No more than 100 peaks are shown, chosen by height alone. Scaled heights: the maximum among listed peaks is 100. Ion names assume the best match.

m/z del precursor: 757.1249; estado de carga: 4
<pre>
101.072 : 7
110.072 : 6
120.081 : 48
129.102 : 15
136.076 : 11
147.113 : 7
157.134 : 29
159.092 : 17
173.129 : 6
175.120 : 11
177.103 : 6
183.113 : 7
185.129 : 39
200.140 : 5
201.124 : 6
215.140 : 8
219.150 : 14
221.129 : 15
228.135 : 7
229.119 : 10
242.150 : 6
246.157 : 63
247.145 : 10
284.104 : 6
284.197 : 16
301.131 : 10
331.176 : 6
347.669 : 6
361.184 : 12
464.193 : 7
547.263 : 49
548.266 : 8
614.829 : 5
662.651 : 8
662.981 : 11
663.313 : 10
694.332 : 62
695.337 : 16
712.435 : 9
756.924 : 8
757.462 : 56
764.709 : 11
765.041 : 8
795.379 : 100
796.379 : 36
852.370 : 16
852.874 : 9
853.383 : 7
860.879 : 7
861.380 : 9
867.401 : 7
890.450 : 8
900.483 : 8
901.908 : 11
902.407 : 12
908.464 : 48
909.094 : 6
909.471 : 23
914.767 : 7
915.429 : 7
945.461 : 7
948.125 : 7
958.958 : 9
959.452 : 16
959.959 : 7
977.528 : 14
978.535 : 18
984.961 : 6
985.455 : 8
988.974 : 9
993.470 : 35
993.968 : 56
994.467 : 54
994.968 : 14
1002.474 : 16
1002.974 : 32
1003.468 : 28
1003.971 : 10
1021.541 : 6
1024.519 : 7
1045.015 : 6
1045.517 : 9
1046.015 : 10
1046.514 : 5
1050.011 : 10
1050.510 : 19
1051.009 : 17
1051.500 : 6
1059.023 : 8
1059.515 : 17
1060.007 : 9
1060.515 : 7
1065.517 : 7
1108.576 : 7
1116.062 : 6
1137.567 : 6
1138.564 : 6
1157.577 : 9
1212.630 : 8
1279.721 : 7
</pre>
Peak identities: 175.120 is y1 | 246.157 is y2 | 361.184 is y3 | 547.263 is y4 | 694.332 is y5 | 347.669 is y5^2 | 795.379 is y6 | 908.464 is y7 | 1021.541 is y8 | 1108.576 is y9 | 1065.517 is y20^2 | 914.767 is y25^3 | 185.129 is b2 | 284.197 is b3 | 959.452 is b19^2 | 1002.974 is b20^2 | 1059.515 is b21^2 | 1116.062 is b22^2 | 890.450 is y7-H2O | 993.470 is b9-H2O | 915.429 is b18-NH3^2 | 993.968 is b20-H2O^2 | 1050.510 is b21-H2O^2 | 1157.577 is b23-H2O^2 | 157.134 is a2 | 173.129 is int SI-CO | 183.113 is int SI-H2O | 201.124 is int SI | 215.140 is int LT | 219.150 is int VF-CO | 247.145 is int VF | 101.072 is Q immonium | 110.072 is H immonium | 120.081 is F immonium | 159.092 is W immonium | 548.266 is y4+i | 695.337 is y5+i | 796.379 is y6+i | 909.471 is y7+i | 959.959 is b19^2+i | 994.467 is b20-H2O^2+i | 994.968 is b20-H2O^2+2i | 1003.468 is b20^2+i | 1003.971 is b20^2+2i | 1051.009 is b21-H2O^2+i
Top candidate: ALVFVDNHDN[+0.9840]QRGHGAGGASILTFWDAR
Reliability: more likely than not
Other possibilities: ALVFVDN[+0.9840]HDNQRGHGAGGASILTFWDAR (less likely); ALVFVDNHDNQ[+0.9840]RGHGAGGASILTFWDAR (less likely)
Too few site-determining ions to place the modification firmly.
Neutral mass: 3024.470 Da

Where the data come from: The origin of the sample is Homo sapiens. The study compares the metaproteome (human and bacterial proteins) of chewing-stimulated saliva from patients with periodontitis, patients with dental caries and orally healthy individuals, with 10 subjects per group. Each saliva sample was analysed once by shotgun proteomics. Experimental condition: material: stimulated saliva; extract: LysC and trypsin digest; method: nano-LC C18 reversed phase, Q Exactive HF, top12 DDA HCD. Cleavage enzyme: trypsin. Fragmentation mode: HCD.